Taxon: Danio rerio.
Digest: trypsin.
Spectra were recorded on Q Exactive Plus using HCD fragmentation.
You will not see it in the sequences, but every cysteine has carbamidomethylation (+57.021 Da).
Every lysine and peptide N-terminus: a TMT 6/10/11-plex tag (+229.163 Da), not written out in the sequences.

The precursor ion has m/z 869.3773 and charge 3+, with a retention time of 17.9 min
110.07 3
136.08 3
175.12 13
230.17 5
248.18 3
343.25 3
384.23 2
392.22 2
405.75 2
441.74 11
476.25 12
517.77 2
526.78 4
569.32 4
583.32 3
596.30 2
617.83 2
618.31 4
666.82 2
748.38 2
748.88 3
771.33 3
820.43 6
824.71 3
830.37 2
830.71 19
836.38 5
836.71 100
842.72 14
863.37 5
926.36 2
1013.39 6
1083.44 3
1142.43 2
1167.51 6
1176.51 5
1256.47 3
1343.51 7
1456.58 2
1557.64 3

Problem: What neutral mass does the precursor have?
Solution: The neutral mass is 2605.110 Da, from (m/z − 1.00728) × 3.

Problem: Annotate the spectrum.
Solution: 110.07 imm H; 175.12 y1; 230.17 intact tag; 343.25 b1; 384.23 b4^2; 441.74 b5^2; 476.25 b6-98^2; 526.78 b7-98^2; 583.32 b8-98^2; 666.82 b9-18^2; 748.38 b11-98^2; 748.88 b11-98^2 isotope; 836.71 prec-98^3; 863.37 prec-18^3; 926.36 y8; 1013.39 y9; 1083.44 y19-98^2; 1142.43 y10; 1167.51 b19-98^2; 1256.47 y11; 1343.51 y12; 1456.58 y13; 1557.64 y14

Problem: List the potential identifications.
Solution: IMHRDS(+79.97)TISNESSQSCSSDR 99%

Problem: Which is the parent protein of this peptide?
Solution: Small G protein signaling modulator 1 isoform X1 (sgsm1a, A0A8M3B2D5), residues 682 to 701.

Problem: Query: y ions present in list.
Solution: y1, y8, y9, y10, y11, y12, y13 and y14.